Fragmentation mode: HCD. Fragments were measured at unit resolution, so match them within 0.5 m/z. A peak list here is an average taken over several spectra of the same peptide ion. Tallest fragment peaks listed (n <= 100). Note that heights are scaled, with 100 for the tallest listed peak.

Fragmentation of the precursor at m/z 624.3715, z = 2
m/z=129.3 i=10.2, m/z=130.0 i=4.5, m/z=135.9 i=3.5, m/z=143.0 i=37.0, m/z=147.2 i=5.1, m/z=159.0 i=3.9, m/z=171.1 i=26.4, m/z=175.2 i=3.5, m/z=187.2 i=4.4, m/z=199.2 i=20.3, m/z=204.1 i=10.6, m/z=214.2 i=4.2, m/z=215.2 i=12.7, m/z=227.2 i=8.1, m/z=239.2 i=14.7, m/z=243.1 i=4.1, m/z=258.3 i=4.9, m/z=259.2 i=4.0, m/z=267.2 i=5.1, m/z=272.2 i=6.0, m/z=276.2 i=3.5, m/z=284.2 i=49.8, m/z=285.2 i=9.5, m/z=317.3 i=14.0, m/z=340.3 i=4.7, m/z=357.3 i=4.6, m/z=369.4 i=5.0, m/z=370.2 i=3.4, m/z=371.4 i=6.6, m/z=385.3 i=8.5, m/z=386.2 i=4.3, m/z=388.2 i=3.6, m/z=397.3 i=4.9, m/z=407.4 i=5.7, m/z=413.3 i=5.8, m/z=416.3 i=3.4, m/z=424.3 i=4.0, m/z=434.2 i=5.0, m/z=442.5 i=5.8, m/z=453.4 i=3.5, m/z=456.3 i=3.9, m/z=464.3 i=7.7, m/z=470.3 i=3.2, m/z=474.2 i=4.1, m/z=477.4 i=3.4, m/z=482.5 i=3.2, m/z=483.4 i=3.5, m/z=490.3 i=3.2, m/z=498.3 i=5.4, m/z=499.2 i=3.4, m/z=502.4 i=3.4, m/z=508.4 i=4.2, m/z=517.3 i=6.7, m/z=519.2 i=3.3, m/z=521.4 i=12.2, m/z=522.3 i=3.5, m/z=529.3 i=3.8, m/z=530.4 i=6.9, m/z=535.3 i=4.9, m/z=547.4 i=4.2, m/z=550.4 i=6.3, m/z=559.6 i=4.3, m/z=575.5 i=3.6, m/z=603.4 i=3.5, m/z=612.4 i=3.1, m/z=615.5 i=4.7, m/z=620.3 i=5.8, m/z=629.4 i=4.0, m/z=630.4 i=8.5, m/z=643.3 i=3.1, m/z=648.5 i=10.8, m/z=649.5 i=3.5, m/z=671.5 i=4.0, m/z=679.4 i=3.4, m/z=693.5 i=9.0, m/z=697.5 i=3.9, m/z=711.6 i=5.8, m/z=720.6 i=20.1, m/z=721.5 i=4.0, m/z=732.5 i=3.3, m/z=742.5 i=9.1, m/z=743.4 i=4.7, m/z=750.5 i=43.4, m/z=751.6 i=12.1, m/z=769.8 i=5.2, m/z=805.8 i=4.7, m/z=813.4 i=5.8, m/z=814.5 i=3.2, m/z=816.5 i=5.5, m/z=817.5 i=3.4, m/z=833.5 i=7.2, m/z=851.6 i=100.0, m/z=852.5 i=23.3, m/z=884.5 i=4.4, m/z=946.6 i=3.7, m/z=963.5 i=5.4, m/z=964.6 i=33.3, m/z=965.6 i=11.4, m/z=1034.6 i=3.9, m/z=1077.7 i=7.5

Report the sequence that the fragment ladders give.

From precursor m/z 624.3715 and charge 2+, the neutral mass comes to 1246.728 Da.

From a start of water plus a proton (19.018), the y ions read from the C-terminal end:
y1 147.2: +128.2 = K/Q
y2 204.1: +56.9 = G
y3 317.3: +113.2 = L/I
y4 464.3: +147.0 = F
y5 521.4: +57.1 = G
y7 693.5: +172.1 = a gap consistent with A + T, or D + G
y8 750.5: +57.0 = G
y9 851.6: +101.1 = T
y10 964.6: +113.0 = L/I
y11 1077.7: +113.1 = L/I
From the last y ion to the whole peptide (MH+): 170.0 = a gap consistent with A + V, or G + L/I

The b-ion series, read from the N-terminus, with a start of 1.007 (one proton):
b2 171.1: +170.1 = a gap consistent with A + V, or G + L/I
b3 284.2: +113.1 = L/I
b4 397.3: +113.1 = L/I
b5 498.3: +101.0 = T

Putting the steps together: (170.1 Da)LLTG(172.1 Da)GFLG(K/Q). This is not a full sequence. L = Leu or Ile.

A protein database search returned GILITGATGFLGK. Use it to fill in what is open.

The gap of 170.1 is GI, calculated 170.106.
The gap of 172.1 is AT, calculated 172.085.
Its calculated mass is 1246.729 Da, and the precursor gives 1246.728.

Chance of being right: 99%
Peak assignments: 147.2 y1 | 204.1 y2 | 317.3 y3 | 464.3 y4 | 521.4 y5 | 693.5 y7 | 750.5 y8 | 851.6 y9 | 964.6 y10 | 1077.7 y11 | 171.1 b2 | 284.2 b3 | 397.3 b4 | 498.3 b5 | 187.2 y2-17 | 732.5 y8-18 | 833.5 y9-18 | 946.6 y10-18 | 143.0 a2 | 369.4 a4 | 522.3 y5 M+1 | 751.6 y8 M+1 | 852.5 y9 M+1 | 965.6 y10 M+1